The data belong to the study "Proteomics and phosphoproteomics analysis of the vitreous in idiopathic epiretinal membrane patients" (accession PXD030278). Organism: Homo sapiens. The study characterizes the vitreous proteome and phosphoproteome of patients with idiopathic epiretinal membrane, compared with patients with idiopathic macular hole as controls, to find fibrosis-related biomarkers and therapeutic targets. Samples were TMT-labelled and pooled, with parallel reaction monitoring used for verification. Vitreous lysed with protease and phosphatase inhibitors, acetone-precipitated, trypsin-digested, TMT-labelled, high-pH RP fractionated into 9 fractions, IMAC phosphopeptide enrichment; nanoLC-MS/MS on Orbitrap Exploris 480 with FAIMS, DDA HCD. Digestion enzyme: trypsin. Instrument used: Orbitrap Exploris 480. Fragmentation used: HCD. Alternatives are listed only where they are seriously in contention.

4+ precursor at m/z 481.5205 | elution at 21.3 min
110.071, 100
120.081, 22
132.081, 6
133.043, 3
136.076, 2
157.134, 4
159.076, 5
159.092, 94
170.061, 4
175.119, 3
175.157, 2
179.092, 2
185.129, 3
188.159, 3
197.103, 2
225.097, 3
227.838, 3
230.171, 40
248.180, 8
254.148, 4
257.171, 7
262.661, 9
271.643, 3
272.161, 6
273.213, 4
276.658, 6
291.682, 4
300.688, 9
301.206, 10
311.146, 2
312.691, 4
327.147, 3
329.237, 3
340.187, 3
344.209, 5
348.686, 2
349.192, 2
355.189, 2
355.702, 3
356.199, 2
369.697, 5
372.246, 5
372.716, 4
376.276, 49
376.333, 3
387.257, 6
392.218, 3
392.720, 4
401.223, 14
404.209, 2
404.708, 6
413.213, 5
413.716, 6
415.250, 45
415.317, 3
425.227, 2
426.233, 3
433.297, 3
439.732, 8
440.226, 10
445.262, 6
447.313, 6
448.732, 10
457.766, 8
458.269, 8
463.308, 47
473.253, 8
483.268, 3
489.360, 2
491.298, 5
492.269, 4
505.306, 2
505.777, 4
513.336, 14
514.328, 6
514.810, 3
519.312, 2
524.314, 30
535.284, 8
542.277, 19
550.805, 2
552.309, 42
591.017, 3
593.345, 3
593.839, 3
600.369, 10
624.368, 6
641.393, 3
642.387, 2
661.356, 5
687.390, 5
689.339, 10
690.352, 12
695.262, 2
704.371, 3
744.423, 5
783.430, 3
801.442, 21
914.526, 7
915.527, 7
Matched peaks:
  110.07 imm. H
  157.13 int. AI-CO
  159.08 int. SA
  159.09 imm. W
  185.13 int. AI
  197.10 int. SH-CO
  225.10 int. SH
  230.17 tag ion
  254.15 int. SAI-H2O
  272.16 int. SAI
  273.21 a1
  276.66 b3++
  291.68 y3-H2O++
  300.69 y3++
  301.21 b1
  344.21 y4++
  369.70 b4++
  372.72 y5++
  376.28 y1
  387.26 a2
  392.22 y6-H2O++
  401.22 y6++
  404.21 b5-H2O++
  413.21 b5++
  415.25 b2
  439.73 b6-H2O++
  440.23 b6-NH3++
  448.73 b6++
  457.77 y7++
  458.27 y7++ iso1
  463.31 y2
  505.31 y8-H2O++
  524.31 a3
  535.28 b3-NH3
  552.31 b3
  593.35 y10++
  600.37 y3
  687.39 y4
  744.42 y5
  783.43 y6-H2O
  801.44 y6
  914.53 y7
  915.53 y7 iso1
Ranking:
* [+229.1629]-ANHWSAIIGGSHSK[+229.1629] (very high)
Error: +0.0 ppm
Cleavages seen: 13 of 13
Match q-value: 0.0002
Neutral mass: 1922.053 Da